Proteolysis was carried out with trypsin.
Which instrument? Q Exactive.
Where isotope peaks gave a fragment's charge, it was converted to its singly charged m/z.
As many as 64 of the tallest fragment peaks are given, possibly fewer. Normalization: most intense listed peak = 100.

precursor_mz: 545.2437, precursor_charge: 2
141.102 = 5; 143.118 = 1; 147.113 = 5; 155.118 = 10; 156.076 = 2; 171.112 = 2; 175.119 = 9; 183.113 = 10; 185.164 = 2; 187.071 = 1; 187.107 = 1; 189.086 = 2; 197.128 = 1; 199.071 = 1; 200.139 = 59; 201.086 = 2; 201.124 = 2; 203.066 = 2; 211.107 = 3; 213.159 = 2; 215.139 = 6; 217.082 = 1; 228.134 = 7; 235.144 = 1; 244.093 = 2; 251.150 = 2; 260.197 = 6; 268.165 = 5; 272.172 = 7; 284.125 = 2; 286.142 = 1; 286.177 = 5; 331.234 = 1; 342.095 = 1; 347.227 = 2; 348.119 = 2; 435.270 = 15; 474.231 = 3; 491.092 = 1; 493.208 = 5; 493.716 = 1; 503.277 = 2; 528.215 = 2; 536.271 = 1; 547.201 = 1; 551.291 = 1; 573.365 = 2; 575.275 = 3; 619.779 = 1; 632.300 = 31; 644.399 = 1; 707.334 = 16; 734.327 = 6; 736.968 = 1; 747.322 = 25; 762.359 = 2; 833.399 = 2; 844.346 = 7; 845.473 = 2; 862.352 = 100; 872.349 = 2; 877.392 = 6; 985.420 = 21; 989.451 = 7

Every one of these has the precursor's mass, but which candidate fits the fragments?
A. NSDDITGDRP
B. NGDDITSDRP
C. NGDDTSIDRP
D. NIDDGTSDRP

Option: D; peptide: NIDDGTSDRP. Counting the matched b and y ions gives 1 for A, 3 for B, 1 for C and 7 for D.

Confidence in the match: secure, 99%
Interpreted peaks: 189.086 internal TS | 200.139 a2 | 203.066 internal SD | 211.107 b2-NH3 | 228.134 b2 | 272.172 y2 | 474.231 y4 | 575.275 y5 | 632.300 y6 | 747.322 y7 | 844.346 y8-H2O | 862.352 y8